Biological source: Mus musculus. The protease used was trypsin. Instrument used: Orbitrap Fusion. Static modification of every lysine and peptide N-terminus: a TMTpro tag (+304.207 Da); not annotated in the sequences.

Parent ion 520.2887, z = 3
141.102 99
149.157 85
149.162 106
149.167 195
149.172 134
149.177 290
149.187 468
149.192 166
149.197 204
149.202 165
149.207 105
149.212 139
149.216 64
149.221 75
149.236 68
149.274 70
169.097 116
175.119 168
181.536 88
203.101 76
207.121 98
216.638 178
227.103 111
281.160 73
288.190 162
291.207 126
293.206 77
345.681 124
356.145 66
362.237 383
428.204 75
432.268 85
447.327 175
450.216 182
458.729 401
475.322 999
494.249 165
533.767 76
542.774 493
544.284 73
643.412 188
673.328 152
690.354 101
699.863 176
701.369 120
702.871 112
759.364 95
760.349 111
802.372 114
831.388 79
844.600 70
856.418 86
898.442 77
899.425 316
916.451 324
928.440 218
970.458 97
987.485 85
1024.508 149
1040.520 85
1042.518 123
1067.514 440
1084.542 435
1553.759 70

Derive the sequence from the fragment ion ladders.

Precursor (3+) at m/z 520.2887: neutral mass 1557.844 Da.

Reading the y ions from the C-terminus, with water plus a proton (19.018) as the start:
y1 175.119: +156.101 = R
y3 432.268: +257.149 = possibly R + T (order not shown)
y5 690.354: +258.086 = a gap consistent with E + E
y7 916.451: +226.097 = possibly E + P (order not shown)
y8 987.485: +71.034 = A
y9 1084.542: +97.057 = P
Delta (MH+ - last y): 474.31 = possibly A + V, or G + L/I, after taking off the terminal +304.21 (order not shown)

b ladder, starting at 1.007 for a proton, read from the N-terminus:
b1 362.237: +361.230 = G with the terminal +304.21
b2 475.322: +113.085 = L/I
b4 643.412: +168.090 = possibly A + P (order not shown)

Sequence with mass gaps: GLPA{226.097}{258.086}{257.149}R. L = Leu or Ile.

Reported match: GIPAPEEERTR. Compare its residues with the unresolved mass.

226.097 Da is PE, whose residues add up to 226.095.
258.086 Da is EE, whose residues add up to 258.085.
257.149 Da is RT, whose residues add up to 257.149.
Whole peptide: calculated 1557.844 Da, measured 1557.844.

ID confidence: 99%
Fragment annotation:
internal-PA-CO 141.102
internal-PA 169.097
y1 175.119
y3++ 216.638
internal-PE 227.103
y4++ 281.160
y5++ 345.681
internal-PEE 356.145
b1 362.237
y3 432.268
a2 447.327
y7-NH3++ 450.216
y7++ 458.729
b2 475.322
y8++ 494.249
y9-H2O++ 533.767
y9++ 542.774
y4-NH3 544.284
b4 643.412
y5-NH3 673.328
y5 690.354
y6-NH3 802.372
y7-H2O 898.442
y7-NH3 899.425
y7 916.451
y8-NH3 970.458
y8 987.485
y9-NH3 1067.514
y9 1084.542